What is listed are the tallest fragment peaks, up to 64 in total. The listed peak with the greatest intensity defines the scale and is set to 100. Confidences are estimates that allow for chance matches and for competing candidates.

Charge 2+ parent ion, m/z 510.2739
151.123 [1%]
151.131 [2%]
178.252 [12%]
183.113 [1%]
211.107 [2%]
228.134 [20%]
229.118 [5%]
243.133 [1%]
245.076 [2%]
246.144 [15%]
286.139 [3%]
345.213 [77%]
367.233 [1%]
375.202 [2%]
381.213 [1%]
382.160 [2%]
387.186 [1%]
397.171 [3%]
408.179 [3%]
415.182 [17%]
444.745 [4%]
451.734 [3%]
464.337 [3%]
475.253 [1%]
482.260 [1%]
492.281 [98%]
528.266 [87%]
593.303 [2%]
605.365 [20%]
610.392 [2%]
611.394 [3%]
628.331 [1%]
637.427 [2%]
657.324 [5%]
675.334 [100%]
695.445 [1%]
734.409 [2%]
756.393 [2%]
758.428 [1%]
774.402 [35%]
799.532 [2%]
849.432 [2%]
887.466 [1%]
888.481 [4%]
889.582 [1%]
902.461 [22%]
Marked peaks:
246.144  y2 +QV
345.213  y3 +V
492.281  y4 +F
605.365  y5 +L
734.409  y6 +E
849.432  y7 +D
286.139  b3 +GLD
415.182  b4 +E
528.266  b5 +L
675.334  b6 +F
774.402  b7 +V
902.461  b8 +Q
228.134  y2-H2O
229.118  y2-NH3
475.253  y4-NH3
397.171  b4-H2O
657.324  b6-H2O
756.393  b7-H2O
387.186  a4
243.133  internal EL
245.076  internal DE
375.202  internal FVQ
Top candidate: GLDELFVQV [0.98]
Formula: C47H74N10O15; Error: -0.3 ppm; Intensity explained: 90%; Cleavages seen: 7 of 8; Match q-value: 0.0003; Protein: GPN-loop GTPase 1 (GPN1, Q9HCN4); Location: 250-258; Observed mass: 1018.533 Da; Order taken from the database: G1-L2

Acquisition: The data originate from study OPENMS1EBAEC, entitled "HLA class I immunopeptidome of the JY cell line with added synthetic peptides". Sampled organism(s): Homo sapiens. Experimental condition: strain: JY cell line. These peptides were analyzed without prior protease digestion. Fragmentation | CID.